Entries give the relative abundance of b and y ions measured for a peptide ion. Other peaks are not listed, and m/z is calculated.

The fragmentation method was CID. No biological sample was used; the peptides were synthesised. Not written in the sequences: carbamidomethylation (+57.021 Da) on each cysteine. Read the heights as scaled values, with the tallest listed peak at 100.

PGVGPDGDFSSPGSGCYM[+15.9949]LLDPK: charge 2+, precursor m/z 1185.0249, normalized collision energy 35
```
(359.1925 : 6.8) <y(3)>
(408.2242 : 2.3) <b(5)>
(472.2766 : 6.5) <y(4)>
(523.2511 : 79.7) <b(6)>
(580.2725 : 4.5) <b(7)>
(585.3607 : 8.8) <y(5)>
(628.7861 : 2.6) <y(11)++>
(677.3125 : 11.8) <y(12)++>
(695.2995 : 52.4) <b(8)>
(732.3961 : 12.2) <y(6)>
(764.3445 : 6.5) <y(14)++>
(842.3679 : 25.5) <b(9)>
(895.3922 : 23.1) <y(16)++>
(895.4594 : 23.1) <y(7)>
(929.4000 : 24.0) <b(10)>
(981.4164 : 20.3) <y(18)++>
(1016.4319 : 52.3) <b(11)>
(1029.9427 : 6.0) <y(19)++>
(1055.4900 : 13.8) <y(8)>
(1058.4535 : 37.5) <y(20)++>
(1112.5115 : 38.7) <y(9)>
(1113.4847 : 14.4) <b(12)>
(1136.4984 : 20.3) <y(22)++>
(1170.5062 : 17.9) <b(13)>
(1199.5435 : 2.0) <y(10)>
(1256.5649 : 10.6) <y(11)>
(1257.5382 : 10.3) <b(14)>
(1353.6177 : 100.0) <y(12)>
(1440.6498 : 17.5) <y(13)>
(1474.5903 : 13.7) <b(16)>
(1527.6818 : 19.2) <y(14)>
(1637.6537 : 17.7) <b(17)>
(1674.7502 : 46.6) <y(15)>
(1784.6891 : 9.4) <b(18)>
(1789.7771 : 5.0) <y(16)>
(1846.7986 : 71.8) <y(17)>
(1897.7731 : 6.7) <b(19)>
```

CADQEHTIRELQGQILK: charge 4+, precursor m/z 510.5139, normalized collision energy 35
```
(147.1128 : 4.5) <y(1)>
(187.1441 : 17.8) <y(3)++>
(232.0750 : 19.7) <b(2)>
(251.1734 : 1.4) <y(4)++>
(260.1969 : 8.6) <y(2)>
(279.6841 : 0.5) <y(5)++>
(347.1020 : 20.5) <b(3)>
(362.2206 : 17.2) <y(9)+++>
(371.1347 : 16.0) <b(6)++>
(371.1698 : 16.0) <b(9)+++>
(373.2809 : 10.7) <y(3)>
(400.2554 : 2.6) <y(7)++>
(414.1840 : 5.0) <b(10)+++>
(421.6585 : 11.2) <b(7)++>
(433.5979 : 5.0) <y(11)+++>
(451.8787 : 4.2) <b(11)+++>
(478.2005 : 7.6) <b(8)++>
(479.2842 : 44.3) <y(12)+++>
(513.5721 : 4.2) <b(13)+++>
(522.2984 : 11.7) <y(13)+++>
(542.8273 : 13.1) <y(9)++>
(556.2511 : 23.8) <b(9)++>
(556.2582 : 23.8) <b(14)+++>
(558.3610 : 21.5) <y(5)>
(593.9529 : 10.3) <b(15)+++>
(599.3693 : 43.7) <y(10)++>
(649.8932 : 100.0) <y(11)++>
(677.3145 : 9.4) <b(11)++>
(686.4196 : 9.3) <y(6)>
(718.4226 : 35.3) <y(12)++>
(741.2621 : 7.8) <b(6)>
(741.3437 : 7.8) <b(12)++>
(769.8544 : 6.1) <b(13)++>
(782.9439 : 15.3) <y(13)++>
(799.5036 : 2.3) <y(7)>
(833.8837 : 58.6) <b(14)++>
(846.9732 : 1.9) <y(14)++>
(890.4258 : 34.5) <b(15)++>
(928.5462 : 2.0) <y(8)>
(955.3938 : 0.2) <b(8)>
(1084.6473 : 0.2) <y(9)>
(1111.4949 : 0.4) <b(9)>
(1197.7313 : 0.3) <y(10)>
(1435.8380 : 0.1) <y(12)>
(1481.6802 : 0.1) <b(12)>
(1538.7017 : 0.1) <b(13)>
```

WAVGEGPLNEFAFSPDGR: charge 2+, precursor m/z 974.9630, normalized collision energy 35
```
(347.1674 : 5.6) <y(3)>
(357.1921 : 8.4) <b(3)>
(414.2136 : 3.9) <b(4)>
(444.2201 : 60.4) <y(4)>
(513.2380 : 4.7) <y(9)++>
(531.2521 : 100.0) <y(5)>
(543.2562 : 15.4) <b(5)>
(570.2595 : 0.2) <y(10)++>
(600.2776 : 8.0) <b(6)>
(675.3279 : 4.3) <y(12)++>
(678.3206 : 62.0) <y(6)>
(697.3304 : 3.8) <b(7)>
(703.8386 : 7.4) <y(13)++>
(749.3577 : 61.6) <y(7)>
(768.3599 : 5.5) <y(14)++>
(796.8706 : 54.6) <y(15)++>
(810.4145 : 10.8) <b(8)>
(846.4048 : 99.4) <y(16)++>
(881.9234 : 4.6) <y(17)++>
(896.4261 : 56.1) <y(8)>
(924.4574 : 10.7) <b(9)>
(1025.4686 : 33.2) <y(9)>
(1053.5000 : 12.7) <b(10)>
(1139.5116 : 36.7) <y(10)>
(1200.5684 : 15.5) <b(11)>
(1252.5957 : 4.0) <y(11)>
(1271.6055 : 18.9) <b(12)>
(1349.6484 : 59.7) <y(12)>
(1406.6699 : 97.7) <y(13)>
(1418.6740 : 54.4) <b(13)>
(1505.7059 : 27.4) <b(14)>
(1535.7125 : 11.4) <y(14)>
(1592.7340 : 38.5) <y(15)>
(1602.7587 : 2.1) <b(15)>
(1691.8024 : 2.4) <y(16)>
(1717.7856 : 17.5) <b(16)>
(1762.8395 : 0.8) <y(17)>
(1774.8071 : 1.8) <b(17)>
```

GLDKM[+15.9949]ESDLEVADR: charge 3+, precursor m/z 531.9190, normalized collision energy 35
```
(171.1128 : 1.3) <b(2)>
(175.1190 : 3.6) <y(1)>
(181.0951 : 0.3) <y(3)++>
(230.6293 : 2.2) <y(4)++>
(286.1397 : 3.9) <b(3)>
(290.1459 : 12.1) <y(2)>
(295.1506 : 4.0) <y(5)++>
(345.6600 : 0.8) <b(6)++>
(351.6927 : 8.9) <y(6)++>
(361.1830 : 56.2) <y(3)>
(389.1760 : 4.3) <b(7)++>
(409.2061 : 1.9) <y(7)++>
(414.2347 : 1.8) <b(4)>
(446.6895 : 16.9) <b(8)++>
(452.7222 : 2.7) <y(8)++>
(460.2514 : 74.1) <y(4)>
(503.2315 : 46.9) <b(9)++>
(517.2435 : 1.6) <y(9)++>
(561.2701 : 2.9) <b(5)>
(567.7528 : 100.0) <b(10)++>
(589.2940 : 54.3) <y(5)>
(617.2870 : 61.4) <b(11)++>
(652.8055 : 13.5) <b(12)++>
(654.8087 : 2.7) <y(11)++>
(690.3127 : 4.5) <b(6)>
(702.3781 : 6.3) <y(6)>
(710.3190 : 2.6) <b(13)++>
(712.3221 : 18.6) <y(12)++>
(777.3447 : 3.6) <b(7)>
(817.4050 : 5.0) <y(7)>
(892.3717 : 14.8) <b(8)>
(904.4371 : 0.3) <y(8)>
(1005.4557 : 5.3) <b(9)>
(1033.4796 : 0.1) <y(9)>
(1134.4983 : 3.5) <b(10)>
```

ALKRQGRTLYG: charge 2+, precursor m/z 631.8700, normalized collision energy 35
```
(185.1284 : 2.9) <b(2)>
(239.1026 : 15.2) <y(2)>
(299.1952 : 1.8) <b(5)++>
(305.1714 : 1.3) <y(5)++>
(313.2234 : 2.1) <b(3)>
(333.6821 : 1.5) <y(6)++>
(352.1867 : 2.0) <y(3)>
(397.7114 : 18.7) <y(7)++>
(405.7565 : 48.9) <b(7)++>
(453.2344 : 4.8) <y(4)>
(456.2803 : 22.1) <b(8)++>
(469.3245 : 24.1) <b(4)>
(475.7620 : 19.0) <y(8)++>
(512.8223 : 17.8) <b(9)++>
(539.8094 : 31.2) <y(9)++>
(594.3540 : 100.0) <b(10)++>
(596.3515 : 19.2) <y(10)++>
(597.3831 : 14.1) <b(5)>
(609.3355 : 36.0) <y(5)>
(654.4045 : 4.8) <b(6)>
(666.3569 : 44.7) <y(6)>
(794.4155 : 76.4) <y(7)>
(810.5057 : 5.2) <b(7)>
(911.5533 : 1.4) <b(8)>
(950.5167 : 3.7) <y(8)>
(1024.6375 : 1.7) <b(9)>
(1078.6116 : 0.5) <y(9)>
```

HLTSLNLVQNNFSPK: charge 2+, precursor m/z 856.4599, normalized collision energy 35
```
(244.1656 : 1.9) <y(2)>
(251.1503 : 13.1) <b(2)>
(331.1976 : 7.6) <y(3)>
(352.1979 : 3.8) <b(3)>
(390.2242 : 0.1) <b(7)++>
(417.7089 : 0.4) <y(7)++>
(439.2299 : 2.2) <b(4)>
(467.2431 : 0.8) <y(8)++>
(478.2660 : 2.8) <y(4)>
(552.3140 : 9.2) <b(5)>
(592.3090 : 6.7) <y(5)>
(617.8306 : 0.7) <b(11)++>
(637.3486 : 0.4) <y(11)++>
(666.3569 : 10.3) <b(6)>
(680.8646 : 0.2) <y(12)++>
(691.3647 : 2.7) <b(12)++>
(706.3519 : 18.2) <y(6)>
(731.3884 : 1.2) <y(13)++>
(734.8808 : 1.9) <b(13)++>
(779.4410 : 26.3) <b(7)>
(783.4072 : 0.9) <b(14)++>
(787.9305 : 4.1) <y(14)++>
(834.4105 : 42.0) <y(7)>
(878.5094 : 26.2) <b(8)>
(933.4789 : 41.3) <y(8)>
(1006.5680 : 14.6) <b(9)>
(1046.5629 : 20.7) <y(9)>
(1120.6110 : 6.7) <b(10)>
(1160.6058 : 47.1) <y(10)>
(1234.6538 : 5.6) <b(11)>
(1273.6899 : 11.7) <y(11)>
(1360.7219 : 31.3) <y(12)>
(1381.7223 : 17.4) <b(12)>
(1461.7697 : 100.0) <y(13)>
(1468.7543 : 26.8) <b(13)>
(1565.8070 : 0.5) <b(14)>
(1574.8536 : 6.9) <y(14)>
```

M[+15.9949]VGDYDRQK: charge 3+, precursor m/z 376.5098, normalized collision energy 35
```
(138.0893 : 0.2) <y(2)++>
(147.1128 : 1.4) <y(1)>
(216.1399 : 2.7) <y(3)++>
(247.1111 : 1.2) <b(2)>
(273.6534 : 3.8) <y(4)++>
(275.1714 : 0.8) <y(2)>
(304.1326 : 1.4) <b(3)>
(355.1850 : 100.0) <y(5)++>
(412.6985 : 2.0) <y(6)++>
(419.1595 : 3.0) <b(4)>
(427.1791 : 1.3) <b(7)++>
(431.2725 : 1.2) <y(3)>
(441.2092 : 28.6) <y(7)++>
(490.7434 : 5.5) <y(8)++>
(491.2084 : 4.4) <b(8)++>
(546.2994 : 0.2) <y(4)>
(582.2228 : 0.3) <b(5)>
(697.2498 : 0.3) <b(6)>
(709.3628 : 0.1) <y(5)>
(853.3509 : 0.1) <b(7)>
(980.4796 : 0.1) <y(8)>
(981.4095 : 0.1) <b(8)>
```